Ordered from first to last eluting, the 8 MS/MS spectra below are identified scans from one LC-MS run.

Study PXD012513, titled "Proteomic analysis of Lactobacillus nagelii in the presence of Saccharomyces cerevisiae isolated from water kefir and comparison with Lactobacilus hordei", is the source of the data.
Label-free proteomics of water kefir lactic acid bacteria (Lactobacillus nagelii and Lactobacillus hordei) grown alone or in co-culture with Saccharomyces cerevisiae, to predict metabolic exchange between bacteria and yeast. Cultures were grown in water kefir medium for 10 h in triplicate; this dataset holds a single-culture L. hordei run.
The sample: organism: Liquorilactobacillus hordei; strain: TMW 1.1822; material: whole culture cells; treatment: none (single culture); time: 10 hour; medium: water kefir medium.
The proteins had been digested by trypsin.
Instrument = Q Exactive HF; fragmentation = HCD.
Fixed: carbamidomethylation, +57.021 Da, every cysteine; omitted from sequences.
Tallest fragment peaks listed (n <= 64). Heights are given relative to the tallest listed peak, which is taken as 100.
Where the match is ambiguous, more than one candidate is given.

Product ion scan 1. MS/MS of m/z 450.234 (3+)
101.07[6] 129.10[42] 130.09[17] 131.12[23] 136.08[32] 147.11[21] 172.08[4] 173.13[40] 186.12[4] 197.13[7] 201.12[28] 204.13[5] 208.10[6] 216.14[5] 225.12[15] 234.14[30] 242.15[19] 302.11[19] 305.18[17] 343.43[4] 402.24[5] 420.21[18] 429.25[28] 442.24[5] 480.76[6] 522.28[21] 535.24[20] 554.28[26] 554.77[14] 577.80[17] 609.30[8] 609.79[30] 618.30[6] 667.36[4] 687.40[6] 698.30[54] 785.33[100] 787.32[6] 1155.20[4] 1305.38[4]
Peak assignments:
| m/z | ion |
|---|---|
| 129.10 | y1-H2O+ |
| 609.79 | y10-NH3++ |
| 234.14 | y2+ |
| 554.28 | y9++ |
| 522.28 | y9-CH4SO++ |
| 147.11 | y1+ |
| 242.15 | b2+ |
| 130.09 | y1-NH3+ |
| 225.12 | b2-NH3+ |
| 609.30 | y10-H2O++ |
| 480.76 | y8++ |
| 101.07 | Imm-Q |
| 618.30 | y10++ |
| 216.14 | y2-H2O+ |
Matches:
  LQM[Oxidation]ENDRLVSK 0.99
Matched intensity: 35%
Protein: Cell cycle protein GpsB (gpsB, A0A3Q8C9V1)
Residues: 49-59
Residues whose order the peaks leave open: E4-V9
Looks chimeric with: ISYDDTGK (2+, m/z 449.71): b2+ 201.12, y2+ 204.13, y3+ 305.18, y4+ 420.21, y5+ 535.24, y6+ 698.30, y7+ 785.33

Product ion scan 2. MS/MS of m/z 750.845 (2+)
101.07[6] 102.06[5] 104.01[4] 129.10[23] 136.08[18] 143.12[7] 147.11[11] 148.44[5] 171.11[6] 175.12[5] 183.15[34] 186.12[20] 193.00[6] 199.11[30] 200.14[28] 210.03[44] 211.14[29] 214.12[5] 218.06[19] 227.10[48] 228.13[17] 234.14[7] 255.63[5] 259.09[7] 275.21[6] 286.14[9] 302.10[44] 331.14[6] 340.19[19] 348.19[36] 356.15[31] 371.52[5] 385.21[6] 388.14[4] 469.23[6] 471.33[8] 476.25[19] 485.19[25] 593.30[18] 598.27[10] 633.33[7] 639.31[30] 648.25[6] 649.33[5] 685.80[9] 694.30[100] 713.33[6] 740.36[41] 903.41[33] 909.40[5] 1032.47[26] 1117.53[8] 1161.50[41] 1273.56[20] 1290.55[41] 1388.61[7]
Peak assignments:
| m/z | ion |
|---|---|
| 694.30 | y11++ |
| 227.10 | internal-PE |
| 1290.55 | y10+ |
| 740.36 | y6+ |
| 1161.50 | y9+ |
| 348.19 | y3+ |
| 183.15 | a2+ |
| 903.41 | y7+ |
| 356.15 | internal-PEE |
| 199.11 | internal-PE-CO |
| 639.31 | y5+ |
| 211.14 | b2+ |
| 1032.47 | y8+ |
| 485.19 | internal-PEEE |
| 129.10 | y1-H2O+ |
| 340.19 | b3+ |
| 476.25 | y4+ |
| 136.08 | Imm-Y |
| 147.11 | y1+ |
| 598.27 | b5+ |
| 685.80 | y11-NH3++ |
| 259.09 | internal-EE |
| 234.14 | y2+ |
| 101.07 | Imm-Q |
| 469.23 | b4+ |
| 648.25 | internal-PEEEY |
| 102.06 | Imm-E |
| 388.14 | internal-EEE |
Matches:
  LPEEEYTYQNSK 0.99
Matched intensity: 68%
Protein: Oligopeptidase F (BSQ49_03275, A0A3Q8C8Z4)
Residues: 315-326
Residues whose order the peaks leave open: none

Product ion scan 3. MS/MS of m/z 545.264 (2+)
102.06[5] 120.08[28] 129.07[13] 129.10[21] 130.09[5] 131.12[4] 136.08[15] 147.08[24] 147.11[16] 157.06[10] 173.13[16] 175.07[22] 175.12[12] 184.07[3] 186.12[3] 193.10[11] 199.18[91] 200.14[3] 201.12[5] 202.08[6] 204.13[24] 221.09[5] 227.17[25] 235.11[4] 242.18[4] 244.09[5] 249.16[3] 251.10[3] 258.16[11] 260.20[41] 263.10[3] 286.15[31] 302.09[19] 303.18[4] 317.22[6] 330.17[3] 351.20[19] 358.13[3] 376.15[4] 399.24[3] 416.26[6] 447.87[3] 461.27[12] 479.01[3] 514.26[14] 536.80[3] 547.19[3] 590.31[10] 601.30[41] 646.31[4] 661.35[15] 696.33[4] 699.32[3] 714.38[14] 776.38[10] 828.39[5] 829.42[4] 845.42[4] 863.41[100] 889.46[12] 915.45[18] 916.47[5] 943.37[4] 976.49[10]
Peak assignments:
| m/z | ion |
|---|---|
| 601.30 | y5+ |
| 120.08 | Imm-F |
| 204.13 | y2+ |
| 147.08 | a2+ |
| 175.07 | b2+ |
| 129.10 | y1-H2O+ |
| 351.20 | y3+ |
| 915.45 | y8+ |
| 147.11 | y1+ |
| 136.08 | Imm-Y |
| 514.26 | y4+ |
| 714.38 | y6+ |
| 157.06 | b2-H2O+ |
| 130.09 | y1-NH3+ |
| 244.09 | b3-H2O+ |
| 376.15 | b4+ |
| 358.13 | b4-H2O+ |
| 186.12 | y2-H2O+ |
Matches:
  SSSNISYFGK 0.99
Matched intensity: 34%
Protein: Glycerol phosphate lipoteichoic acid synthase (BSQ49_08720, A0A3S6QQC5)
Residues: 240-249
Residues whose order the peaks leave open: S3-N4
Looks chimeric with: LLSDAEGSLGK (2+, m/z 545.29): b2+ 227.17, y3+ 317.22, y5+ 461.27, y6+ 590.31, y7+ 661.35, y8+ 776.38, y9+ 863.41, y10+ 976.49

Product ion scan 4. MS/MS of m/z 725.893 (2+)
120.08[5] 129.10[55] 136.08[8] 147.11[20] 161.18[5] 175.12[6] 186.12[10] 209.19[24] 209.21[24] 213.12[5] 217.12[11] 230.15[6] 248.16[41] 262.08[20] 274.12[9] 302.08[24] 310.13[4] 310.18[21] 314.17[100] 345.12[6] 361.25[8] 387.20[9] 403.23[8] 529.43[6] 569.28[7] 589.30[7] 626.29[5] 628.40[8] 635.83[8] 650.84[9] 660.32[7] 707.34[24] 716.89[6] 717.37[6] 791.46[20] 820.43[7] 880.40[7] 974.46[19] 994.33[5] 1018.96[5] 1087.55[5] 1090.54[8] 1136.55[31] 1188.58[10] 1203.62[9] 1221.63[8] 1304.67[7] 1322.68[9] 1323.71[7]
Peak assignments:
| m/z | ion |
|---|---|
| 129.10 | y1-H2O+ |
| 248.16 | y2+ |
| 147.11 | y1+ |
| 791.46 | y7+ |
| 1203.62 | b11+ |
| 1322.68 | y12+ |
| 361.25 | y3+ |
| 1221.63 | y11+ |
| 628.40 | y6+ |
| 1090.54 | b10+ |
| 136.08 | Imm-Y |
| 660.32 | b6+ |
| 880.40 | b8+ |
| 1304.67 | b12+ |
| 716.89 | precursor-H2O++ |
| 230.15 | b2+ |
| 213.12 | b2-NH3+ |
Matches:
  KTDESVYGPIITK 0.99
Matched intensity: 34%
Protein: PTS fructose transporter subunit IID (BSQ49_12460, A0A3S6QSI4)
Residues: 4-16
Residues whose order the peaks leave open: D3-V6, P9-I10

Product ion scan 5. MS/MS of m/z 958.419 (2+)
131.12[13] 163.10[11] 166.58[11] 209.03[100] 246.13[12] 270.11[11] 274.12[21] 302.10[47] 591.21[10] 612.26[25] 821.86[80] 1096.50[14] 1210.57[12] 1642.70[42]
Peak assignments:
| m/z | ion |
|---|---|
| 821.86 | y13++ |
| 1642.70 | y13+ |
| 612.26 | y4+ |
| 274.12 | b2+ |
| 1096.50 | y8+ |
| 246.13 | a2+ |
| 1210.57 | y9+ |
| 270.11 | internal-PGD |
Matches:
  ICPGDYNEELINYCR 0.90
Matched intensity: 53%
Protein: 2,5-diketo-D-gluconic acid reductase (BSQ49_11720, A0A3S6QRQ7)
Residues: 174-188
Residues whose order the peaks leave open: I1-C2, P3-Y6, E8-I11, N12-R15

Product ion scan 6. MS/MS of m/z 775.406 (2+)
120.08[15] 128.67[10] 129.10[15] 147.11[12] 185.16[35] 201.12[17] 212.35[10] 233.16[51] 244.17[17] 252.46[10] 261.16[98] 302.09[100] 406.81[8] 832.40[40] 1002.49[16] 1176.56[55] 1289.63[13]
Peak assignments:
| m/z | ion |
|---|---|
| 261.16 | b2+ |
| 1176.56 | y13+ |
| 233.16 | a2+ |
| 832.40 | y9+ |
| 244.17 | y2+ |
| 201.12 | internal-IS |
| 1002.49 | y11+ |
| 129.10 | y1-H2O+ |
| 120.08 | Imm-F |
| 1289.63 | y14+ |
| 147.11 | y1+ |
Matches:
  LFISSGLGGMSGAQPK 0.90
Matched intensity: 67%
Residues whose order the peaks leave open: L1-F2, G6-L7, G8-Q14

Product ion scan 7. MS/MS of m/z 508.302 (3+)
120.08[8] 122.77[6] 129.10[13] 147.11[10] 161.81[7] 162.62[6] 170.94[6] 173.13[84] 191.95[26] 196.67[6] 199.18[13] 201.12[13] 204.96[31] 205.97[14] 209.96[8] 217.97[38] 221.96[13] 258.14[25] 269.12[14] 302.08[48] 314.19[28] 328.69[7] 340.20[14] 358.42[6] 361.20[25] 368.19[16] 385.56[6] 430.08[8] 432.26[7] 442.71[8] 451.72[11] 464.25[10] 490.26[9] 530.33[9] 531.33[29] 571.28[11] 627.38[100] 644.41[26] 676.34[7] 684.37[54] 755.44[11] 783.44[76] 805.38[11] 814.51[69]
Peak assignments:
| m/z | ion |
|---|---|
| 627.38 | y6+ |
| 783.44 | b7+ |
| 684.37 | b6+ |
| 314.19 | y6++ |
| 368.19 | internal-PGNV |
| 269.12 | internal-PGN |
| 129.10 | y1-H2O+ |
| 755.44 | a7+ |
| 571.28 | b5+ |
| 147.11 | y1+ |
| 530.33 | y5+ |
Matches:
  IREDGLVLPGNVLK 0.90
Matched intensity: 36%
Protein: Xanthine phosphoribosyltransferase (xpt, A0A3S6QMK0)
Residues: 8-21
Residues whose order the peaks leave open: I1-G5, G10-L13

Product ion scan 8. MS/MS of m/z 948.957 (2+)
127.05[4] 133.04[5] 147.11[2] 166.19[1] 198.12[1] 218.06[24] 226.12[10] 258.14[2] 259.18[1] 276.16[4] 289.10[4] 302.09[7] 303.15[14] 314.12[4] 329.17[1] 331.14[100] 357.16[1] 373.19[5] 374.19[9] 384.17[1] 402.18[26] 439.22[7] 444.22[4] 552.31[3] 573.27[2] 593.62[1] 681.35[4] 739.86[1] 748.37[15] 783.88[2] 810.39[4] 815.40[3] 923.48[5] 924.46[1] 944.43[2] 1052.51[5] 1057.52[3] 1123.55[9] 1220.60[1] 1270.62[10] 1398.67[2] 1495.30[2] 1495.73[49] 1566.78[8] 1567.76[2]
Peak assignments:
| m/z | ion |
|---|---|
| 331.14 | b3+ |
| 1495.73 | y12+ |
| 402.18 | b4+ |
| 218.06 | b2+ |
| 748.37 | y12++ |
| 303.15 | a3+ |
| 226.12 | internal-PQ |
| 1270.62 | y10+ |
| 1123.55 | y9+ |
| 374.19 | a4+ |
| 1566.78 | y13+ |
| 439.22 | y3+ |
| 923.48 | y7+ |
| 133.04 | a1+ |
| 373.19 | internal-PQF |
| 1052.51 | y8+ |
| 810.39 | y6+ |
| 681.35 | y5+ |
| 444.22 | internal-APQF |
| 276.16 | y2+ |
| 552.31 | y4+ |
| 783.88 | y13++ |
| 258.14 | y2-H2O+ |
| 147.11 | y1+ |
| 573.27 | internal-PQFAE |
| 1398.67 | y11+ |
| 739.86 | y12-NH3++ |
| 384.17 | b4-H2O+ |
| 198.12 | internal-PQ-CO |
Matches:
  CGLAPQFAELEELYEK 0.99
Matched intensity: 89%
Protein: Glutathione peroxidase (BSQ49_01250, A0A3S6QLZ5)
Residues: 36-51
Residues whose order the peaks leave open: C1-G2